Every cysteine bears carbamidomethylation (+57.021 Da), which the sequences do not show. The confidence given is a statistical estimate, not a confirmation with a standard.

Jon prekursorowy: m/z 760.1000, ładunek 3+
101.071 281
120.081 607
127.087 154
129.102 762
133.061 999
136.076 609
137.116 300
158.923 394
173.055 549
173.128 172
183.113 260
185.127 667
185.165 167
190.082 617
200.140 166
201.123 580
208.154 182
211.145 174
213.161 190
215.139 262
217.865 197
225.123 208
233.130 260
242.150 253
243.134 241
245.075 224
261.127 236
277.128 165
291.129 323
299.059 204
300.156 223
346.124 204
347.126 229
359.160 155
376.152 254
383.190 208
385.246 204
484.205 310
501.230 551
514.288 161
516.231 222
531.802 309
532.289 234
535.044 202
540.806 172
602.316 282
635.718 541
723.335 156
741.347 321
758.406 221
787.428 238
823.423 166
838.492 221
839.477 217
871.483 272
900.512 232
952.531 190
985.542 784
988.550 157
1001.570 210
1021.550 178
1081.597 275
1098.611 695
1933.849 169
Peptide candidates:
1. GDTNIKPILQVINIRPITTGN picked at isotope +1 (highly likely, 85%)
Modified residues: none | Formula: C100H173N29O31 | Calculated mass: 2276.2852 Da | Matched intensity: 37% | Backbone bonds with an ion: 12 of 20 | Protein match: Replication protein A 70 kDa DNA-binding subunit (RPA1, P27694) | Species: Homo sapiens | Order not shown by the fragments: G1-D2, T3-I5, K6-L9, P16-T18
Matched peaks:
y1 133.061
y9 985.542
y10 1098.611
y2 190.082
b5 501.230
b2 173.055
y3 291.129
b5-NH3 484.205
b10-H2O++ 531.802
y6 602.316
Q immonium 101.071
y10-NH3 1081.597
y8 871.483
b10-NH3++ 532.289
y7 758.406
b15++ 838.492
b9 952.531
b10++ 540.806

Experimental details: Sample species: Homo sapiens. Spectra were acquired by HCD fragmentation.